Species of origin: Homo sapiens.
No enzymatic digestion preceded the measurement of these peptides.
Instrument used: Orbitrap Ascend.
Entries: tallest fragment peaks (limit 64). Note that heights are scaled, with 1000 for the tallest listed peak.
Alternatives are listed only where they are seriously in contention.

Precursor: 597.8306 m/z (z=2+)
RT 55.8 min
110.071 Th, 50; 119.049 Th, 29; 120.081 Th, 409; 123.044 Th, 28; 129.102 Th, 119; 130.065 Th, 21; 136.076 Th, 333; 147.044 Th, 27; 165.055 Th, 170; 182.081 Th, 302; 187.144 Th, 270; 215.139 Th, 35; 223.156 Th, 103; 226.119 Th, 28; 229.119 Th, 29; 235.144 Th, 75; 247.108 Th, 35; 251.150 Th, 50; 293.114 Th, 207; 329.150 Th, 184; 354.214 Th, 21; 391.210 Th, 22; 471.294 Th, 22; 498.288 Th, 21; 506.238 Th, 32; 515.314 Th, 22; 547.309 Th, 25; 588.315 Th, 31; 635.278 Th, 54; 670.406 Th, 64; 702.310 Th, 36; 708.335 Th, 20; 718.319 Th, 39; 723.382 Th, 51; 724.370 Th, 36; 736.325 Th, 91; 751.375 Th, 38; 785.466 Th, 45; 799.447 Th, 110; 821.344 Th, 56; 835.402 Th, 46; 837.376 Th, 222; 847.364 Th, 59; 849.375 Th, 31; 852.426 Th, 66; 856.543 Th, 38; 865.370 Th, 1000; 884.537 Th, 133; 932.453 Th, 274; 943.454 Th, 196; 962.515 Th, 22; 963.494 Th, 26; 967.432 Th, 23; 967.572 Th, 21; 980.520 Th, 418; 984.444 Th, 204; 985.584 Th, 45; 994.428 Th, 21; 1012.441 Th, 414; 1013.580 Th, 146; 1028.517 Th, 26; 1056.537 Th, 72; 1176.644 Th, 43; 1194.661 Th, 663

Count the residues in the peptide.
9 amino acid residues.

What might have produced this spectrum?
TLKQKWVEY (confidence 0.99)

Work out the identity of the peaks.
m/z 182.081: y1 +Y
m/z 724.370: y5
m/z 852.426: y6 +Q
m/z 980.520: y7 +K
m/z 547.309: y8++ +L
m/z 215.139: b2 +TL
m/z 471.294: b4 +KQ
m/z 785.466: b6 +KW
m/z 884.537: b7 +V
m/z 1013.580: b8 +E
m/z 293.114: y2-H2O
m/z 835.402: y6-NH3
m/z 962.515: y7-H2O
m/z 963.494: y7-NH3
m/z 498.288: b8-H2O++
m/z 187.144: a2
m/z 856.543: a7
m/z 985.584: a8
m/z 1194.661: parent
m/z 136.076: imm Y
Probably co-isolated: YARDETEFY, charge 2, m/z 597.26; its peaks: y2 329.150, b3 391.210, b4 506.238, b5 635.278, b6 736.325, b7 865.370, b8 1012.441